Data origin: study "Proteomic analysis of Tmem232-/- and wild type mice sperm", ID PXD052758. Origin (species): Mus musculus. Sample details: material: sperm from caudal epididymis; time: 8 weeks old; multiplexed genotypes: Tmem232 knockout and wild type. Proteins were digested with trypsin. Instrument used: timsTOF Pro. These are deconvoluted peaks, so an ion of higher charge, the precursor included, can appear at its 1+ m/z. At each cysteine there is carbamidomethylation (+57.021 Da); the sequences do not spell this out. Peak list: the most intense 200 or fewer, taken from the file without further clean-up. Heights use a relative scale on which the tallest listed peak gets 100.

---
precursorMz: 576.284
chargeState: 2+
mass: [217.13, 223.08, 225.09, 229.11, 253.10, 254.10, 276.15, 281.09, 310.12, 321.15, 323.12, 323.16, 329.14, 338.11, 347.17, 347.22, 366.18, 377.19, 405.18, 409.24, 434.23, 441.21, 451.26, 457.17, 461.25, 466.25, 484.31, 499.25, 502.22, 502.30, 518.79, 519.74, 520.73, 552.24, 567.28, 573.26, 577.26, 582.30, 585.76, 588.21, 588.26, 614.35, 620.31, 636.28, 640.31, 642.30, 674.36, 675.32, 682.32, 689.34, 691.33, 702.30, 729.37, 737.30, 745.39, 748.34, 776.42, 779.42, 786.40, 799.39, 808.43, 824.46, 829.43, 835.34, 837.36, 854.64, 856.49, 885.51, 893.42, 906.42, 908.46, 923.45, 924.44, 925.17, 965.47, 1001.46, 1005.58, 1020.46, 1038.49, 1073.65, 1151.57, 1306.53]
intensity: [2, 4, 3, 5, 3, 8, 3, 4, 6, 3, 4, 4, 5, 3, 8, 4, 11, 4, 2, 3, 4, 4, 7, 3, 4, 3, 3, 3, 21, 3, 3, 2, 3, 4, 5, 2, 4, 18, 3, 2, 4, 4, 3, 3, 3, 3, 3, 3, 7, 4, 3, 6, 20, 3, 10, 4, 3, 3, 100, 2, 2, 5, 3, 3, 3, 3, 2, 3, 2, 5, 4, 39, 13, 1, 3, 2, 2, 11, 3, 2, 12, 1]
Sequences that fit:
* LDHGFMLYR, firm, 99%
Molecular formula: C53H78N14O13S; Calculated mass: 1150.5593 Da; Explained intensity: 50%; Bonds covered: 6 of 8; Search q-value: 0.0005; Taxon: Mus musculus; Measured neutral mass: 1150.553 Da; Residues the ladder does not order: L7-R9
Interpreted peaks:
y3+	451.26
y4+	582.30
y5+	729.37
y6+	786.40
y7+	923.45
y8+	1038.49
y8++	519.74
b2+	229.11
b3+	366.18
y2-NH3+	321.15
y3-NH3+	434.23
y7-NH3+	906.42
y8-H2O+	1020.46
b4-H2O+	405.18
parent-H2O++	567.28
parent+	1151.57
internal DHG	310.12